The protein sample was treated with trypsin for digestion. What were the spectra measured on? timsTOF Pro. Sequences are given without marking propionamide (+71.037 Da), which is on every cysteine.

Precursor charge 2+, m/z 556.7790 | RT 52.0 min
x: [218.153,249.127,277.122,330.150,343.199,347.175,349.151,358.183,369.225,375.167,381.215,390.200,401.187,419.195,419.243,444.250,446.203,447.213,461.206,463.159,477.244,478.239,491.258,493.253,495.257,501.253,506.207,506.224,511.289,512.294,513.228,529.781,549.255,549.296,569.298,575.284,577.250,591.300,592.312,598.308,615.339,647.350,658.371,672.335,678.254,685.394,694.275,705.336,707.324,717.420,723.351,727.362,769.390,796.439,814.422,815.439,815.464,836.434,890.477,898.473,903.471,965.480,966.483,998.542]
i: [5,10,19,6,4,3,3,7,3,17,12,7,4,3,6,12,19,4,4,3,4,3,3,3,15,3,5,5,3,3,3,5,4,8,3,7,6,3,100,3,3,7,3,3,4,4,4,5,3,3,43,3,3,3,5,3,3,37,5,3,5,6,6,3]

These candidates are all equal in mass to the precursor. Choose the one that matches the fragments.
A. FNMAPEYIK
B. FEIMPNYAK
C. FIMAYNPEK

Candidate B: FEIMPNYAK. Compare the matched b and y ions: 1 for A, 9 for B and 1 for C.

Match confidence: confident, 99%
Interpreted peaks: [(218.15, "y2"), (249.13, "a2"), (277.12, "b2"), (349.15, "internal NYA"), (375.17, "internal PNY"), (381.22, "y3"), (390.20, "b3"), (446.20, "internal PNYA"), (477.24, "y4-H2O"), (478.24, "y4-NH3"), (495.26, "y4"), (506.21, "internal MPNY"), (575.28, "y5-NH3"), (592.31, "y5"), (723.35, "y6"), (836.43, "y7"), (965.48, "y8"), (966.48, "y8 iso1")]